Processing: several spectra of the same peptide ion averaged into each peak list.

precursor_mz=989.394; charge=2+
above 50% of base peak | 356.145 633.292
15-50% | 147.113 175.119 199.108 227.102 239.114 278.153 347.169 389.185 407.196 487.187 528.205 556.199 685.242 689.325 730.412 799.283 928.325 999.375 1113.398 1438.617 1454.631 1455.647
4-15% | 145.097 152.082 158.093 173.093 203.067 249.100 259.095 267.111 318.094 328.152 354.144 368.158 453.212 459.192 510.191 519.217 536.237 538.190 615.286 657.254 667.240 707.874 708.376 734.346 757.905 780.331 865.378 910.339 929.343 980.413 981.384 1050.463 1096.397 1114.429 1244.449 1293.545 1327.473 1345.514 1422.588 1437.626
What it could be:
#1 SDDTHENEANMTPEEMK 0.99
Formula: C77H120N22O35S2; Monoisotopic mass: 1976.7728 Da; Share of listed intensity explained: 75%
Explained peaks: 147.113 = y1, 278.153 = y2, 407.196 = y3, 536.237 = y4, 633.292 = y5, 734.346 = y6, 865.378 = y7, 1050.463 = y9, 1293.545 = y11, 1422.588 = y12, 780.331 = y13^2, 203.067 = b2, 318.094 = b3, 556.199 = b5, 685.242 = b6, 799.283 = b7, 928.325 = b8, 999.375 = b9, 1113.398 = b10, 1244.449 = b11, 1345.514 = b12, 389.185 = y3-H2O, 519.217 = y4-NH3, 615.286 = y5-H2O, 538.190 = b5-H2O, 667.240 = b6-H2O, 1096.397 = b10-NH3, 1327.473 = b12-H2O, 528.205 = a5, 657.254 = a6, 199.108 = TP internal, 227.102 = PE internal, 239.114 = TH internal, 249.100 = HE-H2O internal, 259.095 = EE internal, 267.111 = HE internal, 328.152 = TPE internal, 354.144 = DTH internal, 356.145 = PEE internal, 368.158 = THE internal, 459.192 = MTPE internal, 487.187 = PEEM internal, 510.191 = HENE internal, 929.343 = b8 M+1

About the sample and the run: Species of origin: Escherichia coli. Acquired with HCD fragmentation.